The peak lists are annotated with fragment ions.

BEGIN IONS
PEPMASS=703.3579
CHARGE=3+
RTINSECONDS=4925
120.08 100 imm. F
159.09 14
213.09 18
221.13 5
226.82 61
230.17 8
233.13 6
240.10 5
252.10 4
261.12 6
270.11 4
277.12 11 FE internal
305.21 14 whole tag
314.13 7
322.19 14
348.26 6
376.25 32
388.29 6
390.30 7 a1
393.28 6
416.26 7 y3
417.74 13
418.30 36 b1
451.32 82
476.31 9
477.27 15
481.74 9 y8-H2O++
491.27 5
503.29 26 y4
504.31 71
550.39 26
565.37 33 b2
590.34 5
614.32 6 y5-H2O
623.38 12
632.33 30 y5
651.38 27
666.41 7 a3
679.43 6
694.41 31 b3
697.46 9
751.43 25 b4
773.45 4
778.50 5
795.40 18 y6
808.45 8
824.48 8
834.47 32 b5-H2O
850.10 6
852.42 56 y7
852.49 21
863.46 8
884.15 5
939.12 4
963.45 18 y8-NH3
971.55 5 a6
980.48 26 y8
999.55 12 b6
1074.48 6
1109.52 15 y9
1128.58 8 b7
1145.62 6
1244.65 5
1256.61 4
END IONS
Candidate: [TMTpro]-LFEGTFEQGYESLQR (confidence 0.99)
Mods: a TMTpro tag on the N-terminus
Elemental formula: C89[13C]7H143N21[15N]2O30
Calculated mass: 2107.0547 Da
Precursor error: -1.3 ppm
Explained intensity: 48%
Bonds covered: 11 of 14
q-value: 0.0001
From protein: Hydroxyacylglutathione hydrolase (gloB, Q6ML19)
Species: Bdellovibrio bacteriovorus
Observed mass: 2107.052 Da
Order not fixed by the main ion series: T5-F6, L13-R15

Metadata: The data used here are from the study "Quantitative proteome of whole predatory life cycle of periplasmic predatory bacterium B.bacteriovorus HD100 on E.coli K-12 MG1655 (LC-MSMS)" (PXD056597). Biological source: Bdellovibrio bacteriovorus HD100. Conditions of this sample: strain: HD100 and K-12 MG1655; material: cell pellet; genotype: wild type; medium: Ca/HEPES buffer. Enzyme: trypsin. Mass spectrometer: Orbitrap Fusion Lumos.